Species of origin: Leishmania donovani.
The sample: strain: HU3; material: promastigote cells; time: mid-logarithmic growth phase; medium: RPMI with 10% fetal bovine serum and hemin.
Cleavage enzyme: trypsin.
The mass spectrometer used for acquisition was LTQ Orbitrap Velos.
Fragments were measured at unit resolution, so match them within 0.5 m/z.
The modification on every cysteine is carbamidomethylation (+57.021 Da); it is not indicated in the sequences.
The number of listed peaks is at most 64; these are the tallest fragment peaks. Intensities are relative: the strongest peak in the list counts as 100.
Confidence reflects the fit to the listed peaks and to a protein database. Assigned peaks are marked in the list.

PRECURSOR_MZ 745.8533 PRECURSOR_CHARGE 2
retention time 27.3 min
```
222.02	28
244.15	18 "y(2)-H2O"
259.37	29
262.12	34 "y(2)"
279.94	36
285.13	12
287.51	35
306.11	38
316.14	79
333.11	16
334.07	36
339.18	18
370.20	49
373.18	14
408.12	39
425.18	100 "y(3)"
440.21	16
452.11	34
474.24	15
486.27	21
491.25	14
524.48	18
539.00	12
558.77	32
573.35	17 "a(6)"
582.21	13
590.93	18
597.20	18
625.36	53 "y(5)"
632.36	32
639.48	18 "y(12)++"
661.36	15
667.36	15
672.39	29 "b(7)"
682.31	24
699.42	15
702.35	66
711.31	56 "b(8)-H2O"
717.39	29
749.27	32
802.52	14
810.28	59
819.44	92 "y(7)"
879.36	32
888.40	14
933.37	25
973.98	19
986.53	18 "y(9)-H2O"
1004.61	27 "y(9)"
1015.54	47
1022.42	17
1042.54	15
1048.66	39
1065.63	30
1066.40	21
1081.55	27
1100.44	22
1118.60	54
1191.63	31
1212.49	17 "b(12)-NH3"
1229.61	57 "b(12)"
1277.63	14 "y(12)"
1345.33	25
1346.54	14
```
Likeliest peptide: VNSGENAGHTVYDK, near certain, 99%
Modifications: none
Chemical formula: C62H95N19O24
Error: +8.3 ppm
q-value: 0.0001
Observed mass: 1489.692 Da